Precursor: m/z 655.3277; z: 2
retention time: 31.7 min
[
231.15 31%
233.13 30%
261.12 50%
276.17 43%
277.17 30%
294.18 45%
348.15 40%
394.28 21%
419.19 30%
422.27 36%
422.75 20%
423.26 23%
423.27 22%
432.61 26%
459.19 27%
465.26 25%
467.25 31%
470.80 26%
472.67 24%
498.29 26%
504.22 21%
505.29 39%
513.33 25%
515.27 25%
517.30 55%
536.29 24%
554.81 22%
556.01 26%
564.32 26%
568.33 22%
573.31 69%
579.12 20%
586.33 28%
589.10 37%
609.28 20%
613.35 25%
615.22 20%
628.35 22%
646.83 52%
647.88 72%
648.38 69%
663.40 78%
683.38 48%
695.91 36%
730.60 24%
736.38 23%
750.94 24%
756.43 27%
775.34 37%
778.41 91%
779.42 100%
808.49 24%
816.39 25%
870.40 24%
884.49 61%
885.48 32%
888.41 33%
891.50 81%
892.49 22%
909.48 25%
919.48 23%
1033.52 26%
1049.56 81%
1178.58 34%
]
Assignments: 233.13: a2; 261.12: b2; 276.17: y2-H2O; 294.18: y2; 348.15: b3; 419.19: b4; 422.27: y3; 504.22: a5; 517.30: y4-H2O; 663.40: y5; 775.34: b7; 778.41: y6; 870.40: b8-H2O; 888.41: b8; 891.50: y7; 892.49: y7+i; 1049.56: y9; 1178.58: y10
Peptide: MESALDQLKQF, probability 0.99
PTMs: none | Precursor mass error: +1.9 ppm | Explained intensity: 36% | Bonds covered: 9 of 10 | Protein: Transaldolase (TALDO1, P37837) | Specificity: one end was not made by the enzyme | Order not fixed by the main ion series: Q10-F11

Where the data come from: The analysed material came from Homo sapiens. The sample: material: neural retina; clinical group: healthy (no visual impairment). Cleavage enzyme: chymotrypsin. Acquired on timsTOF Pro 2. MS2 resolution: low (0.5 m/z tolerance).